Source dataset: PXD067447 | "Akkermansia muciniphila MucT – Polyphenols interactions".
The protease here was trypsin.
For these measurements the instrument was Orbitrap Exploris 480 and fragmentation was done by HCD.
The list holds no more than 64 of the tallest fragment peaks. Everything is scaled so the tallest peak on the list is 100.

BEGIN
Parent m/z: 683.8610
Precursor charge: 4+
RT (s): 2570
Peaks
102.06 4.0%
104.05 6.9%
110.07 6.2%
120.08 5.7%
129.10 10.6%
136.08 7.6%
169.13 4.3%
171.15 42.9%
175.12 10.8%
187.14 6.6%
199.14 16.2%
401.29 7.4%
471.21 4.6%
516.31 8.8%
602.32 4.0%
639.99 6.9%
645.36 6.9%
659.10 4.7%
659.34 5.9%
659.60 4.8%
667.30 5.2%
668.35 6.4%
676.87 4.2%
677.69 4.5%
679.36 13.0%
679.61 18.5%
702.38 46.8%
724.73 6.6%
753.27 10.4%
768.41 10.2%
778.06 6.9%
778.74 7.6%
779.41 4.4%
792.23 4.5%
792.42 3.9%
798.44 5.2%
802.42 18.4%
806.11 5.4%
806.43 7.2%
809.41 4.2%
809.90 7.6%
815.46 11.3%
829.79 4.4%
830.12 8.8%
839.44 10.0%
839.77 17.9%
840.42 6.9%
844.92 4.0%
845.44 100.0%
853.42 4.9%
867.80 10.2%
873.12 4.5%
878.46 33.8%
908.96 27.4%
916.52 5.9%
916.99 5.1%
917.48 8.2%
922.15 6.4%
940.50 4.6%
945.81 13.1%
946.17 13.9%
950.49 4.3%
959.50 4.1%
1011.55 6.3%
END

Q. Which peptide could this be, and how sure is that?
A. VVEAGRDAEELYREAKTLGEDILR - near certain, 99%

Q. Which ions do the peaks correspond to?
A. 102.06 is immonium E, 136.08 is immonium Y, 171.15 is a2, 175.12 is y1, 199.14 is b2, 401.29 is y3, 516.31 is y4, 639.99 is b17+++, 645.36 is y5, 659.10 is y23++++, 659.34 is y23++++ isotope, 659.60 is y23++++ 2nd isotope, 677.69 is b18+++, 679.36 is prec-H2O++++, 679.61 is prec-NH3++++, 702.38 is y6, 778.06 is b21+++, 778.74 is y20+++, 798.44 is y7-NH3, 802.42 is y21+++, 809.41 is b14++, 815.46 is y7, 844.92 is b15++, 845.44 is y22+++, 878.46 is y23+++, 908.96 is b16++, 916.52 is y8, 950.49 is b17-H2O++, 959.50 is b17++